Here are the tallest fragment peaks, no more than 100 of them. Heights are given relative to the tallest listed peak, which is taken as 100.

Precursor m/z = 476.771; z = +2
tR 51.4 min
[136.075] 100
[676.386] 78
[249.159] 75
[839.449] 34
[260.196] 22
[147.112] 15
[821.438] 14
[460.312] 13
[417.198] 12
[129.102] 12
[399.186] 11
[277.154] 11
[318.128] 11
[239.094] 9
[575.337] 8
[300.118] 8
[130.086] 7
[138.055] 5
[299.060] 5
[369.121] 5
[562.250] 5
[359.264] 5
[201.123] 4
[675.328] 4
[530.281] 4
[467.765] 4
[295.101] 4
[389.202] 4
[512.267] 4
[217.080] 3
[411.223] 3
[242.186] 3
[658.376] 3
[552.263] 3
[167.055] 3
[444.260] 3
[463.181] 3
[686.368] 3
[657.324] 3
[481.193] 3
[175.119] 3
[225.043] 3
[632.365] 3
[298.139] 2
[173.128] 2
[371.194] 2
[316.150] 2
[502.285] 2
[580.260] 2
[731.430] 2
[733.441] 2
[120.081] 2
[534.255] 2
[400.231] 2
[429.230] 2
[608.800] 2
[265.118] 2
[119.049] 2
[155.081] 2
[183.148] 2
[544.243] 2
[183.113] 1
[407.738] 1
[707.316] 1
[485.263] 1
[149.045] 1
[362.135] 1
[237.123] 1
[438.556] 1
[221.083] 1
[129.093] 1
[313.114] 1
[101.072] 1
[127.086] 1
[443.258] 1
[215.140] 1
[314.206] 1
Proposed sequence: LYTDTVLK - 99%
Formula: C44H73N9O14 | Calculated monoisotopic mass: 951.5277 Da | Bond coverage: 7 of 7 | Order not shown by the fragments: none
Fragment matches:
129.102 → y1-H2O
130.086 → y1-NH3
136.075 → immonium Y
147.112 → y1
173.128 → internal-TV-CO
183.113 → internal-TV-H2O
201.123 → internal-TV
217.080 → internal-TD
237.123 → internal-YT-CO
242.186 → y2-H2O
249.159 → a2
260.196 → y2
265.118 → internal-YT
277.154 → b2
298.139 → internal-DTV-H2O
300.118 → internal-TDT-H2O
314.206 → internal-TVL
316.150 → internal-DTV
318.128 → internal-TDT
359.264 → y3
411.223 → y7-H2O^2
417.198 → internal-TDTV
429.230 → internal-DTVL
460.312 → y4
467.765 → precursor-H2O^2
481.193 → internal-YTDT
575.337 → y5
658.376 → y6-H2O
675.328 → b6-H2O
676.386 → y6
821.438 → y7-H2O
839.449 → y7

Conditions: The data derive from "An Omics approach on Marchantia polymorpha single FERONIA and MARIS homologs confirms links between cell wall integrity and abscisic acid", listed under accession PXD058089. The origin of the sample is Marchantia polymorpha. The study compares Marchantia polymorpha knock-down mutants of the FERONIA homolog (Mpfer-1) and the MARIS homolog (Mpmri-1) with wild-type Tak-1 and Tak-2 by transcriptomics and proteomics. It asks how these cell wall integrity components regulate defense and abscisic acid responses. Sample details: run type: fraction series; material: thallus with rhizoids; pooled conditions: Tak-1, Tak-2, Mpfer-1, Mpmri-1; extract: strong cation exchange fractionation; fraction: SCX fraction 5. Protein cleavage by trypsin. MS/MS on Q Exactive Plus, fragmentation by HCD.